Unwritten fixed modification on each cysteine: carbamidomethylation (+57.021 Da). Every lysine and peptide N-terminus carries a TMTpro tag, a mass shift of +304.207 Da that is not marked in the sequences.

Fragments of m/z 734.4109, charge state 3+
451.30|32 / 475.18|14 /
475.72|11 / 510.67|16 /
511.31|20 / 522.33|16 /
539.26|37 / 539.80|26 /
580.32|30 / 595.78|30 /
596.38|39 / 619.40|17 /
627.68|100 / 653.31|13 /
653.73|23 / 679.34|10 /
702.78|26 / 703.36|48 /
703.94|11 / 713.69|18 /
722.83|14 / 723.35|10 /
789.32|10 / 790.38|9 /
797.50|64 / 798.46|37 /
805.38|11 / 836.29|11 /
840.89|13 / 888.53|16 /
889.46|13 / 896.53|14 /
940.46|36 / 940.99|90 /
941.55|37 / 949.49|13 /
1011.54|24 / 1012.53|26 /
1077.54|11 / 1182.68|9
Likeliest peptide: TDEWLAGLDVPVVLVDR
Match probability: 0.90
Monoisotopic mass: 2200.2064 Da
Explained intensity: 29%
From protein: Putative ribose/arabinose operon repressor, lacI-family transcriptional regulator (KY5_6166, A0A291QI79)
Protein positions: 153-169
Species: Streptomyces formicae
Order not fixed by the main ion series: T1-D2, E3-W4, A6-G7, P11-R17
Explained peaks:
m/z 595.78: b_8^2+
m/z 653.73: b_9^2+
m/z 703.36: b_10^2+
m/z 797.50: y_7
m/z 798.46: y_7 isotope
m/z 836.29: b_4
m/z 840.89: y_15^2+
m/z 896.53: y_8
m/z 949.49: b_5
m/z 1011.54: y_9
m/z 1077.54: b_7

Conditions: Biological source: Streptomyces formicae. Experimental condition: material: whole-cell biomass; medium: SFM agar; time: 5 days growth. Peptides were produced with trypsin as the protease. The mass spectrometer used was Orbitrap Eclipse, with CID as the fragmentation method. Expect fragment mass errors of up to 0.5 m/z.